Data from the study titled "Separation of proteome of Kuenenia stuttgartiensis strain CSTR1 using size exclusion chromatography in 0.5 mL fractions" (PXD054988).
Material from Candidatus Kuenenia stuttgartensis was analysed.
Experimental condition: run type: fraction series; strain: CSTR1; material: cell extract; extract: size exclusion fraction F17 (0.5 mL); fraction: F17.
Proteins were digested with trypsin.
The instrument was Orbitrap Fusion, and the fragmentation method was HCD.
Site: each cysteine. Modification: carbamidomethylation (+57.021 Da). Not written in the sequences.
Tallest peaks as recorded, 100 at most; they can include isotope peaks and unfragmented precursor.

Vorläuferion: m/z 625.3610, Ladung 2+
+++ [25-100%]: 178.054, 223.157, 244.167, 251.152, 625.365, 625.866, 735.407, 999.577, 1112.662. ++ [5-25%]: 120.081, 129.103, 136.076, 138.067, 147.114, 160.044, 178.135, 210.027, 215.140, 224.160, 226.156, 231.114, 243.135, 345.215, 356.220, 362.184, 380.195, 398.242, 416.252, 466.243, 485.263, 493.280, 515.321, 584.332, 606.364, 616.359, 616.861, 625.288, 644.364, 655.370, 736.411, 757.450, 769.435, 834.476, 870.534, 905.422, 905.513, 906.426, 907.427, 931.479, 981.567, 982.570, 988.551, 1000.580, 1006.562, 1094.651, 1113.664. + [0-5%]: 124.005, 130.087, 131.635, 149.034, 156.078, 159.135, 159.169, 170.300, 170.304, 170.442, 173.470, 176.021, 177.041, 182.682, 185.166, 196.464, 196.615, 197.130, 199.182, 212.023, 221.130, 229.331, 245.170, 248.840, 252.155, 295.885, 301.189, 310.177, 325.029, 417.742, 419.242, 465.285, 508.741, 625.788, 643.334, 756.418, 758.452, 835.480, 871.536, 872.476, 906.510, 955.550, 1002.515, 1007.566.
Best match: HIEIIEVATPK
Estimated confidence: confident, 99%
Mods: none
Elemental formula: C57H96N14O17
Calculated monoisotopic mass: 1248.7078 Da
Cleavages seen: 10 of 10
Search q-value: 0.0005
Source protein: Putative phytoene dehydrogenase (Phytoene desaturase) (ctrI, Q1Q2X2)
Protein's organism: Kuenenia stuttgartiensis
Neutral mass: 1248.707 Da
Fragment matches: y1+ = 147.114, y2+ = 244.167, y3+ = 345.215, y4+ = 416.252, y5+ = 515.321, y6+ = 644.364, y7+ = 757.450, y8+ = 870.534, y9+ = 999.577, y10+ = 1112.662, b2+ = 251.152, b3+ = 380.195, b4+ = 493.280, b5+ = 606.364, b6+ = 735.407, b7+ = 834.476, b7++ = 417.742, b8+ = 905.513, b9+ = 1006.562, y1-H2O+ = 129.103, y1-NH3+ = 130.087, y2-H2O+ = 226.156, y4-H2O+ = 398.242, y9-H2O+ = 981.567, y10-H2O+ = 1094.651, b3-H2O+ = 362.184, b9-H2O+ = 988.551, a2+ = 223.157, a4+ = 465.285, precursor-H2O++ = 616.359, precursor++ = 625.365, internal-IE-CO = 215.140, internal-IE = 243.135, internal-IEI = 356.220, internal-EIIE = 485.263, a2+ iso1 = 224.160, y2+ iso1 = 245.170, b2+ iso1 = 252.155, precursor-H2O++ iso1 = 616.861, precursor++ iso1 = 625.866, b6+ iso1 = 736.411, y7+ iso1 = 758.452, b7+ iso1 = 835.480, y8+ iso1 = 871.536, b8+ iso1 = 906.510, y9-H2O+ iso1 = 982.570, y9+ iso1 = 1000.580, b9+ iso1 = 1007.566, y10+ iso1 = 1113.664